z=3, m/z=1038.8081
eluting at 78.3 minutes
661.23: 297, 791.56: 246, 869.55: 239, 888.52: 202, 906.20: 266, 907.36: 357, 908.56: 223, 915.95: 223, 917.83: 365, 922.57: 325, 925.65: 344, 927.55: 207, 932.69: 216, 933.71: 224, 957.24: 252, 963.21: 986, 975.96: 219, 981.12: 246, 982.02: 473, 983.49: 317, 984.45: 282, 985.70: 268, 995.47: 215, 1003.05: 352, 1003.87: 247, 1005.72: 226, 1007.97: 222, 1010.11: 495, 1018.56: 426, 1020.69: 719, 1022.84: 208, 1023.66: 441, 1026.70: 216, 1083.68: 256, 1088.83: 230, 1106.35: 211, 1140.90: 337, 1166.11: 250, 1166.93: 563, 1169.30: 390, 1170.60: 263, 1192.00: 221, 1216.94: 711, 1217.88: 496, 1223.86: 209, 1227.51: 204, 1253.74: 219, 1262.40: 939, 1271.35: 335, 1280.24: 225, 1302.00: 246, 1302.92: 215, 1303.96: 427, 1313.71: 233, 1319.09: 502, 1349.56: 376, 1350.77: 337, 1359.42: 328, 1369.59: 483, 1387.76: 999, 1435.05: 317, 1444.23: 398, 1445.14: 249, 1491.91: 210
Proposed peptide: MNMTINEDALN(+0.98)WYKEELDLESGDQVR, 0.80 / anything else, 0.20
Observed mass: 3113.402 Da
Peaks accounted for:
661.23: y6
957.24: y24(3+)
995.47: y25(3+)
1018.56: y9
1083.68: y18(2+)
1106.35: b18(2+)
1140.90: y19(2+)
1227.51: b20(2+)
1253.74: y21-H2O(2+)
1262.40: y21(2+) or b21-H2O(2+)
1271.35: b21(2+)
1319.09: y22(2+)
1369.59: y23(2+)
1435.05: y24(2+)

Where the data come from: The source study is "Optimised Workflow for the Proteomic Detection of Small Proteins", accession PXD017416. Sample species: Bacillus subtilis subsp. subtilis str. 168. Recorded for this sample: strain: 168 trp+; material: cells (intracellular proteins); extract: Arg-C digest; method: LTQ Orbitrap Elite, CID. For these spectra the fragmentation method was CID. Low-resolution MS/MS; allow 0.5 m/z on fragment masses.